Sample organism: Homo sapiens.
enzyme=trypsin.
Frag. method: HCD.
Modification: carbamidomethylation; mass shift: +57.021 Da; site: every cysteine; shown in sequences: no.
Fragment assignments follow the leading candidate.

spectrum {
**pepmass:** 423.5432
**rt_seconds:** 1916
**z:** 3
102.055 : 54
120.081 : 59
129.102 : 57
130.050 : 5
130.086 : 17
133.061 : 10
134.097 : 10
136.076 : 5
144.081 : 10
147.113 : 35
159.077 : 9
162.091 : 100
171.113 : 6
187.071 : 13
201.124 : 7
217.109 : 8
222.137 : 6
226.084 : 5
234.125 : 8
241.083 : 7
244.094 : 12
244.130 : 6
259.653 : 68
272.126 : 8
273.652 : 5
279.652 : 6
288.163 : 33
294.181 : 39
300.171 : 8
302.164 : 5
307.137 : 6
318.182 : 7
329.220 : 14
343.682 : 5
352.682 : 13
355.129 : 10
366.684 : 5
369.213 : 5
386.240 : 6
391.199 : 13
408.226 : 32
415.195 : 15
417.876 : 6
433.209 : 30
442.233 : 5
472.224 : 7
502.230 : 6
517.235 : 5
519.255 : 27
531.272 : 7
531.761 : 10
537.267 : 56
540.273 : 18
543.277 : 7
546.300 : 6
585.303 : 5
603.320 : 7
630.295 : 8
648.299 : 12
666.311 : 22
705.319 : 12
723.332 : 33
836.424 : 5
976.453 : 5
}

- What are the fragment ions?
  y1 +K (147.113); y2 +F (294.181); y3 +N (408.226); y4 +E (537.267); y5 +E (666.311); y6 +G (723.332); y7 +L (836.424); y9++ +KD (540.273); b2 +[Acetyl]-FK (318.182); b3 +D (433.209); b3++ (217.109); b4 +L (546.300); b4++ (273.652); b5 +G (603.320); b5++ (302.164); b6++ +E (366.684); y1-H2O (129.102); y1-NH3 (130.086); y3-NH3 (391.199); y4-H2O (519.255); y5-H2O (648.299); y6-H2O (705.319); y9-H2O++ (531.272); y9-NH3++ (531.761); b2-H2O (300.171); b3-H2O (415.195); b5-H2O (585.303); a1 (162.091); parent-NH3+++ (417.876); internal-GE-CO (159.077); internal-LG (171.113); internal-GE (187.071); internal-EN-H2O (226.084); internal-EN (244.094); internal-KD (244.130); E immonium (102.055); F immonium (120.081)

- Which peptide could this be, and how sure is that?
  {"[Acetyl]-FKDLGEENFK": "high, 99%"}

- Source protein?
  Albumin (ALB, P02768), residues 35 to 44.

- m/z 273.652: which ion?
  m/z 273.652 represents b4++, namely the first 4 residues (FKDL), charge 2+.

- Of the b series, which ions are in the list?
  b2, b3, b4, b5 and b6.